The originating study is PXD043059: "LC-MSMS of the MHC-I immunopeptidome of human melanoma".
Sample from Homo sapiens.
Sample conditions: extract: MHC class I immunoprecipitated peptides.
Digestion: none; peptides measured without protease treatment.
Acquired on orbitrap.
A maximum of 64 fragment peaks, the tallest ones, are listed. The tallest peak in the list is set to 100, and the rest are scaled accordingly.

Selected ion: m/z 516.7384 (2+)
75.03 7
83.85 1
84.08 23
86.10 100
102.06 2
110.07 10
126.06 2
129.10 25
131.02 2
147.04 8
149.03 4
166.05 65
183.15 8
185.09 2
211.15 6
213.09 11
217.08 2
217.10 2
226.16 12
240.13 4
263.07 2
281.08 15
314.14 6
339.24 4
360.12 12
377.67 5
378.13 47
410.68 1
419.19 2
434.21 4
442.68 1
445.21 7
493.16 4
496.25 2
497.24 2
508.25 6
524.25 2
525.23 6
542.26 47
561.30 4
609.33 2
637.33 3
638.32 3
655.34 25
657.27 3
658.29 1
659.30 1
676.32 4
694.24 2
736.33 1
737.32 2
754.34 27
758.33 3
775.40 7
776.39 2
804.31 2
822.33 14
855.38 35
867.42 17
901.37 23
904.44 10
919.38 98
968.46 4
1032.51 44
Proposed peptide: IPKSNDPDM(ox)
Est. probability: 99%
Other candidates: none
Modifications: oxidation on M9
Formula: C42H69N11O17S
Calculated mass: 1031.4594 Da
Matched intensity: 74%
Cleavages seen: 7 of 8
Precursor neutral mass: 1031.462 Da
Peaks accounted for:
imm(K-NH3): 84.08
imm(L/I): 86.10
y(1)-CH4SO+: 102.06
y(1)+: 166.05
a(2)+: 183.15
int. DP-CO: 185.09
b(2)+: 211.15
int. DP: 213.09
y(2)-CH4SO+: 217.08
int. PK: 226.16
y(2)-H2O+: 263.07
y(2)+: 281.08
y(3)-CH4SO+: 314.14
b(3)+: 339.24
y(3)-H2O+: 360.12
y(3)+: 378.13
b(8)++: 434.21
int. KSND: 445.21
y(4)+: 493.16
int. PKSND: 542.26
b(6)-H2O+: 637.33
b(6)-NH3+: 638.32
b(6)+: 655.34
y(6)+: 694.24
y(7)-CH4SO+: 758.33
y(7)+: 822.33
y(8)-CH4SO+: 855.38
b(8)+: 867.42
y(8)-H2O+: 901.37
y(8)+: 919.38